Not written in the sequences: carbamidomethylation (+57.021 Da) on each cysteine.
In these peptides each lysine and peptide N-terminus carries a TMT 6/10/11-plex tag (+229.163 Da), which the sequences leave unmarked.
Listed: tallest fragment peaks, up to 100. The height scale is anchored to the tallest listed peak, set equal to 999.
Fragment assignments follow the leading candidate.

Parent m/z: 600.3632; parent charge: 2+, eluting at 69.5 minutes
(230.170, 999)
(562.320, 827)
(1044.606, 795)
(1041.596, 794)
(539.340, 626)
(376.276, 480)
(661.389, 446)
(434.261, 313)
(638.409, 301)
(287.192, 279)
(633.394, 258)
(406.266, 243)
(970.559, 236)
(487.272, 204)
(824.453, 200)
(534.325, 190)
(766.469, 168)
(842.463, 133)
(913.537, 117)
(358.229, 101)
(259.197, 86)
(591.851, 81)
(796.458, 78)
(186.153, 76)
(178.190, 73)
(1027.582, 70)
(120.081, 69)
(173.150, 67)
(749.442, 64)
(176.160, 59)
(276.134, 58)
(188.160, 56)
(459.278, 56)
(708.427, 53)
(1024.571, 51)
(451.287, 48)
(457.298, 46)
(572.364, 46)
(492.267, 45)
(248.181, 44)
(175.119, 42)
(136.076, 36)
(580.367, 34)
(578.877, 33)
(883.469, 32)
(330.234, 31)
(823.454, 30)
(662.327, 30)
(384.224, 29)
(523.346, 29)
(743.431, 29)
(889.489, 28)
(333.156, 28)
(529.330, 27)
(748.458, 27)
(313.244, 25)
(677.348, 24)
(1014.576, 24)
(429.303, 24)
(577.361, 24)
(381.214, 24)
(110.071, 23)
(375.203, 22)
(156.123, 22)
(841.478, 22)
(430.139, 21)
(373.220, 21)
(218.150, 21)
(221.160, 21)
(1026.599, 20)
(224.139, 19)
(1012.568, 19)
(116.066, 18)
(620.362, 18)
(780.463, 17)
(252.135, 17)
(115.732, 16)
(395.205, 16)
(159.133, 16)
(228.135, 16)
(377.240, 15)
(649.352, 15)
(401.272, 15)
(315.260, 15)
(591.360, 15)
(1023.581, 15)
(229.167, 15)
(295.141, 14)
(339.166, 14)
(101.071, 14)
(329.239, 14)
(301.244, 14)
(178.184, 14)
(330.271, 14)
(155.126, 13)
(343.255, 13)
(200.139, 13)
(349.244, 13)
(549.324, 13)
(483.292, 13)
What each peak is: 376.276 is y(1); 523.346 is y(2); 580.367 is y(3); 743.431 is y(4); 913.537 is y(6); 287.192 is b(1); 358.229 is b(2); 457.298 is b(3); 620.362 is b(4); 824.453 is b(6); 259.197 is a(1); 330.234 is a(2); 429.303 is a(3); 796.458 is a(6); 591.360 is prec-H2O++; 591.851 is prec-NH3++; 120.081 is Imm-F; 136.076 is Imm-Y; 230.170 is whole tag
Possible peptides:
1. GAVYGFK (very high, 98%)
Modifications: only the fixed ones | Molecular formula: C52[13C]8H92N10[15N]2O13 | Monoisotopic mass: 1198.7116 Da | Precursor error: +0.2 ppm | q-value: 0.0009 | Observed mass: 1198.712 Da

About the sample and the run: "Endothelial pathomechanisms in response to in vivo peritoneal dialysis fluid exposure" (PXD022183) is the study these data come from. The sample was obtained from Homo sapiens. The protein sample was treated with trypsin for digestion. Instrument: Q Exactive (fragmentation by HCD).